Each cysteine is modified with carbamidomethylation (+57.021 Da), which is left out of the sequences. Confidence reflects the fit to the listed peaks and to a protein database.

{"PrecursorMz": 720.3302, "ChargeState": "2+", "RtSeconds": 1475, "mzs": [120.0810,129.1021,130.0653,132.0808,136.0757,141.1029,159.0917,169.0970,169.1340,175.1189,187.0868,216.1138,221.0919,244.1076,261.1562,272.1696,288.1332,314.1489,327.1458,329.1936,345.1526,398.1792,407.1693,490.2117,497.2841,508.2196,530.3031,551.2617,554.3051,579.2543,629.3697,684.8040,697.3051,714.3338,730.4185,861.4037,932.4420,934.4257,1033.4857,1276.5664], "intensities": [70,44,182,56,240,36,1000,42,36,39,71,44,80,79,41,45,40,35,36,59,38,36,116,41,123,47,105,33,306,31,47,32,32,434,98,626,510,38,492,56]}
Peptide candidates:
* YGWTAFCGPAGPR [0.99]
Mods: only the fixed ones | Chemical formula: C66H90N18O17S | Monoisotopic mass: 1438.6452 Da | Precursor error: +0.4 ppm | Bond coverage: 10 of 12 | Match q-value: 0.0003 | Observed mass: 1438.646 Da
Interpreted peaks: 175.1189 -> y_1+; 272.1696 -> y_2+; 329.1936 -> y_3+; 497.2841 -> y_5+; 554.3051 -> y_6+; 714.3338 -> y_7+; 861.4037 -> y_8+; 932.4420 -> y_9+; 1033.4857 -> y_10+; 221.0919 -> b_2+; 407.1693 -> b_3+; 508.2196 -> b_4+; 579.2543 -> b_5+; 697.3051 -> y_7-NH3+; 490.2117 -> b_4-H2O+; 551.2617 -> a_5+; 141.1029 -> internal PA-CO; 169.0970 -> internal PA; 216.1138 -> internal GW-CO; 244.1076 -> internal GW; 288.1332 -> internal WT; 327.1458 -> internal GWT-H2O; 345.1526 -> internal GWT; 120.0810 -> Imm-F; 136.0757 -> Imm-Y; 159.0917 -> Imm-W

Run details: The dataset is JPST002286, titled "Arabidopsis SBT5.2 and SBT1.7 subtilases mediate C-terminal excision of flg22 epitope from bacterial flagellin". Experimental condition: organism: Arabidopsis thaliana; strain: Columbia; material: native 2D gel piece of submerged culture medium; genotype: wild type; medium: B5 liquid medium with 1% sucrose; extract: in-gel Lys-C/trypsin digest. Peptides were produced with trypsin as the protease. Mass spectrometer Q Exactive, fragmentation HCD.